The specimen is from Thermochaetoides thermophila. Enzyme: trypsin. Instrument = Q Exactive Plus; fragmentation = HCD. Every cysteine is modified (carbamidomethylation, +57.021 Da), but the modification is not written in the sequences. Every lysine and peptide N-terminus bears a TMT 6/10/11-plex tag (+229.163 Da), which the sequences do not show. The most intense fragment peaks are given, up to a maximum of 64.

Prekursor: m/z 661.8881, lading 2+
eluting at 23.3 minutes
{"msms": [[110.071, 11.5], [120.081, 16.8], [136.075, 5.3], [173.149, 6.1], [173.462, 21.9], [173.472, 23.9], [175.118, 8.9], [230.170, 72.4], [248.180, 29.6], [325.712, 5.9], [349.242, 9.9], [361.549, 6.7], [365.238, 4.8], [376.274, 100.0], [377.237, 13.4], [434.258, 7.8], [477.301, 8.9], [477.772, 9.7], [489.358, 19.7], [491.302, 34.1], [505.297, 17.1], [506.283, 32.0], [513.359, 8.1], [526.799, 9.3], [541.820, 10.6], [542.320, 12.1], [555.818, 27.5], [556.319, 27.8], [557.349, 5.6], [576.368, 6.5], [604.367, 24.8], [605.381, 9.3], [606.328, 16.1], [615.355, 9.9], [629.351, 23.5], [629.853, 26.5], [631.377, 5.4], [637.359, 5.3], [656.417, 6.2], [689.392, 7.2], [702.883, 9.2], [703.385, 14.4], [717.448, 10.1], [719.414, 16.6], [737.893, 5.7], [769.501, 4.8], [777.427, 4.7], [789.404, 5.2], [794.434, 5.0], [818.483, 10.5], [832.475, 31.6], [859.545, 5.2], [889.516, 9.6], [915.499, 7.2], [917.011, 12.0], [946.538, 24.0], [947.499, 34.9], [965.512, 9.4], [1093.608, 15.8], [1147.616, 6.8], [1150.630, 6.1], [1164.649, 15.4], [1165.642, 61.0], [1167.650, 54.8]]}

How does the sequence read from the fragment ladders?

The neutral mass is 1321.762 Da for the 2+ precursor at m/z 661.8881.

y-ion series, C-terminus onward, starting at 19.018 (water plus a proton):
y1 376.274: +357.256 = K(+229.16)
y2 491.302: +115.028 = D
y3 606.328: +115.026 = D
y4 719.414: +113.086 = L/I
y5 818.483: +99.069 = V
y6 889.516: +71.033 = A
y7 946.538: +57.022 = G
Interval from the last y ion to the full peptide (MH+): 376.23 = F with the terminal +229.16

We read the b series from the N-terminus, starting from a proton (1.007):
b1 377.237: +376.230 = F with the terminal +229.16
b2 434.258: +57.021 = G
b3 505.297: +71.039 = A
b4 604.367: +99.070 = V
b5 717.448: +113.081 = L/I
b6 832.475: +115.027 = D
b7 947.499: +115.024 = D
From the final b ion to the full peptide (MH+, water subtracted): 357.26 = K(+229.16)

Spectrum assigned to FGAVIDDK (calc. 1321.765 Da). The steps do not tell L from I, so the letters chosen there are not shown by the ladders.

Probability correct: 99%
Annotated peaks:
y1	376.274
y2	491.302
y3	606.328
y4	719.414
y5	818.483
y6	889.516
y7	946.538
b1	377.237
b2	434.258
b3	505.297
b4	604.367
b5	717.448
b6	832.475
b7	947.499
a1	349.242
a3	477.301
a4	576.368
immonium F	120.081
whole tag	230.170